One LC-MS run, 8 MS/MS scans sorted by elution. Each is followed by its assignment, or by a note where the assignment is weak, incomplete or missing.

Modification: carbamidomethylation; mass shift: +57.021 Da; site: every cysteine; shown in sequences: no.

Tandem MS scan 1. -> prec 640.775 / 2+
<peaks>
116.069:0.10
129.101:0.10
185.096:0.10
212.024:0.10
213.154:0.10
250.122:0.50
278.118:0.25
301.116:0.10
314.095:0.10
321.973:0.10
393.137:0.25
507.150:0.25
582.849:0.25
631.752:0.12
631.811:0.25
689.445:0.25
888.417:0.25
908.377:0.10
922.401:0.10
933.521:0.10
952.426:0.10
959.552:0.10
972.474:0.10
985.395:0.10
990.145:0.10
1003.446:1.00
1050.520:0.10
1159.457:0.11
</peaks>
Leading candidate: no reliable match

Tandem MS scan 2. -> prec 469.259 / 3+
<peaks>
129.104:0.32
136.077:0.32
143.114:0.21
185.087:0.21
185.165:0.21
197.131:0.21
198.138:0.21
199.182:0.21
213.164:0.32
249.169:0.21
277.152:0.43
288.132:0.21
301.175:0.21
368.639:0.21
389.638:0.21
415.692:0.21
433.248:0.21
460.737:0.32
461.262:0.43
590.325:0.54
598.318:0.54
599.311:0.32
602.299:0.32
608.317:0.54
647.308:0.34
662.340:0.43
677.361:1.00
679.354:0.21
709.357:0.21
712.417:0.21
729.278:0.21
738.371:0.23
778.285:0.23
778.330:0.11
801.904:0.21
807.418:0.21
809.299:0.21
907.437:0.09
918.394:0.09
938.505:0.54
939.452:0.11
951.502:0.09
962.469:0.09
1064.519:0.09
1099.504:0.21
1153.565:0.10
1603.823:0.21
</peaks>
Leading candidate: unknown

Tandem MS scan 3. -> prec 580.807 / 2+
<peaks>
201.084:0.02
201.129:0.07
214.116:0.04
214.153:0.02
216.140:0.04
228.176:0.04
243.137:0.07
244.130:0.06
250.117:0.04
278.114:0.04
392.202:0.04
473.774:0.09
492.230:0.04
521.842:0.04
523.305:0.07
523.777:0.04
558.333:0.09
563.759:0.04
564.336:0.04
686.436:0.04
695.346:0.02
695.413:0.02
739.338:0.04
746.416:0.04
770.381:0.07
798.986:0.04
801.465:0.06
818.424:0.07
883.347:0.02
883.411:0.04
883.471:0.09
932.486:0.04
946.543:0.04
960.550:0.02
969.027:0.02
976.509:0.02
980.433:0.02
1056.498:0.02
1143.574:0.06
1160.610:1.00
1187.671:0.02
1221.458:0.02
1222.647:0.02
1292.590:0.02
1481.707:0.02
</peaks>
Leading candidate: DLMDKVANVR
Chance of being right: 75%
Other candidates: nothing close
Assigned peaks:
ion	m/z
y5	558.333
y6	686.436
y7	801.465
y8	932.486
p	1160.610

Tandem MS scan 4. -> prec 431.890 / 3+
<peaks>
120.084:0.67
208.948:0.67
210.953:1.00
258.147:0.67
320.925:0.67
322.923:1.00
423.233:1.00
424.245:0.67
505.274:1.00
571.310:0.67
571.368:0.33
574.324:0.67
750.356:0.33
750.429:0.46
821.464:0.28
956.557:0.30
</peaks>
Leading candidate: none found

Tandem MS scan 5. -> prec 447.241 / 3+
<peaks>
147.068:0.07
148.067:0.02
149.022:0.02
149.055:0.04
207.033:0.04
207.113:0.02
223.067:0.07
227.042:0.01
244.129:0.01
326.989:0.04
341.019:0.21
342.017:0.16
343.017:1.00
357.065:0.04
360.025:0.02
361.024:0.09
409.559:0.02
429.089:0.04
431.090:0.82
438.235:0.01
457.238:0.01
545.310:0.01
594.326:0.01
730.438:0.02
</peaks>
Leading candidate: VGVSNAM(+15.99)VKGYAK
Chance of being right: 50%
Other candidates: nothing close
Assigned peaks:
ion	m/z
y4	438.235
b5	457.238

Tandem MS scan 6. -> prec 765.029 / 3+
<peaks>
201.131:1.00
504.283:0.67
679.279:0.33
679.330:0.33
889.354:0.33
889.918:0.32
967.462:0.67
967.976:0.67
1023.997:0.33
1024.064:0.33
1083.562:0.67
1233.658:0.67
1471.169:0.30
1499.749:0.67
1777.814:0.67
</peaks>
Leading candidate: MDIGVDYPFPQLPDRDVCR
Chance of being right: 60%
Other candidates: nothing close
Assigned peaks:
ion	m/z
y16^2+	967.462
y17^2+	1023.997
y12	1499.749
y14	1777.814

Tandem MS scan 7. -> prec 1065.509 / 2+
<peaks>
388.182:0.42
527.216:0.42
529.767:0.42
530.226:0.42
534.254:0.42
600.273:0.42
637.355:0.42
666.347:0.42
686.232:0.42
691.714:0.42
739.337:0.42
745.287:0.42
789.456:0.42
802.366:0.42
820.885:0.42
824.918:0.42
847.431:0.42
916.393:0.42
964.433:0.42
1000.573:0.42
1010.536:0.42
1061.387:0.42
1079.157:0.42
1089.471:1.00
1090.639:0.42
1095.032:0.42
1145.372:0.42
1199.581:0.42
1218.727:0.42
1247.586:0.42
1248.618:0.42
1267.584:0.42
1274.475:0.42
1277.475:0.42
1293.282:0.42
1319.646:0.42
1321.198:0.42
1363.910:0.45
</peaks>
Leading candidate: no peptide assigned

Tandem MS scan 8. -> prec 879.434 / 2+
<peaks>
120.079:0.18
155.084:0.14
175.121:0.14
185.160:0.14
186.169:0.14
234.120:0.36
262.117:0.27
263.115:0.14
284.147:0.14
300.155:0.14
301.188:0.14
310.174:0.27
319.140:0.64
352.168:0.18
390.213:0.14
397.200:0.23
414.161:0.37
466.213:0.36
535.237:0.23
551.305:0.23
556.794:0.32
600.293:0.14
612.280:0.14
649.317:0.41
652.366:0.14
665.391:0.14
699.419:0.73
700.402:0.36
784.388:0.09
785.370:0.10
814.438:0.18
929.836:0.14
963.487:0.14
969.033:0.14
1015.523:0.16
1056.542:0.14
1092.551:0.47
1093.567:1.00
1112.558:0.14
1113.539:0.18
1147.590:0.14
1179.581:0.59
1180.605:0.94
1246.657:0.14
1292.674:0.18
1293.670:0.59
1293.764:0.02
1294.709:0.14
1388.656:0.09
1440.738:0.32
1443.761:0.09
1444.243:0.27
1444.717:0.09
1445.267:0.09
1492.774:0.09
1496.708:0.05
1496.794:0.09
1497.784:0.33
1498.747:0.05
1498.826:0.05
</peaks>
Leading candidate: NFGFLSPTDNLELYK
Chance of being right: 80%
Other candidates: nothing close
Assigned peaks:
ion	m/z
Imm-F	120.079
a2	234.120
b2	262.117
y2	310.174
b3	319.140
b4	466.213
y5	665.391
y9	1092.551
y10	1179.581
y11	1292.674

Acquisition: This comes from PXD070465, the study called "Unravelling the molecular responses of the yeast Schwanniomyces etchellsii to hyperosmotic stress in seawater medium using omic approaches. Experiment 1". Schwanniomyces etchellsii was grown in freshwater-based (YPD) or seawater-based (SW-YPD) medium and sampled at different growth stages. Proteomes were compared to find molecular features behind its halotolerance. Conditions of this sample: organism: Schwanniomyces etchellsii; strain: CECT 11406; material: yeast cells. Digestion of the proteins employed trypsin. Spectrometer: TripleTOF 6600+.